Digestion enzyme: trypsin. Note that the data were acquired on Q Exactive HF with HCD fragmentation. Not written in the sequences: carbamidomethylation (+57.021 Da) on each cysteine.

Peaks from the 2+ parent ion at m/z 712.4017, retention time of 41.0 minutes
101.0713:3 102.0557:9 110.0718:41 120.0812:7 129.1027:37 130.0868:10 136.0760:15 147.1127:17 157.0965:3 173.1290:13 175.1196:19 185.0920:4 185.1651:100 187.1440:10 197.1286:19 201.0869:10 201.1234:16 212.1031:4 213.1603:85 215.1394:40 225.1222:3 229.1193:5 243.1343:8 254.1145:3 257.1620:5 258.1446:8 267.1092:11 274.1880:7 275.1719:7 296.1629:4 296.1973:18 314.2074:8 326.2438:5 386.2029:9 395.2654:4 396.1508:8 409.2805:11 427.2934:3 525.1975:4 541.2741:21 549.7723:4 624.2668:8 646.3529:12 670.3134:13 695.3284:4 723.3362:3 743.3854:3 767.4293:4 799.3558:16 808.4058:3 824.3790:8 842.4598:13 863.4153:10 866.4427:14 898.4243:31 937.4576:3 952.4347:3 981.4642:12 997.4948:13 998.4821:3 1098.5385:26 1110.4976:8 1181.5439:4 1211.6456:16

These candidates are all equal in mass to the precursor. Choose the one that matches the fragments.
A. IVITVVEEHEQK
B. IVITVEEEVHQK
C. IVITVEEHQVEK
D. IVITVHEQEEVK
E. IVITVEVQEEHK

Answer: A (IVITVVEEHEQK).

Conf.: high, 99%
Assignments: a2 = 185.1651, b2 = 213.1603, immonium H = 110.0718, IT internal = 215.1394, y1-H2O = 129.1027, y7 = 898.4243, y9 = 1098.5385, y4 = 541.2741, IT-H2O internal = 197.1286, VIT-H2O internal = 296.1973, y1 = 147.1127, TV internal = 201.1234, y6 = 799.3558, y10 = 1211.6456, y8 = 997.4948, y5 = 670.3134, TV-CO internal = 173.1290, b4-H2O = 409.2805, EH internal = 267.1092, y1-NH3 = 130.0868, IT-CO internal = 187.1440, y3-H2O = 386.2029, immonium E = 102.0557, y2-NH3 = 258.1446, VIT internal = 314.2074, EEH internal = 396.1508, y2 = 275.1719, y2-H2O = 257.1620, VE internal = 229.1193, b3 = 326.2438, y9(2+) = 549.7723, EEHE internal = 525.1975, immonium Q = 101.0713, b4 = 427.2934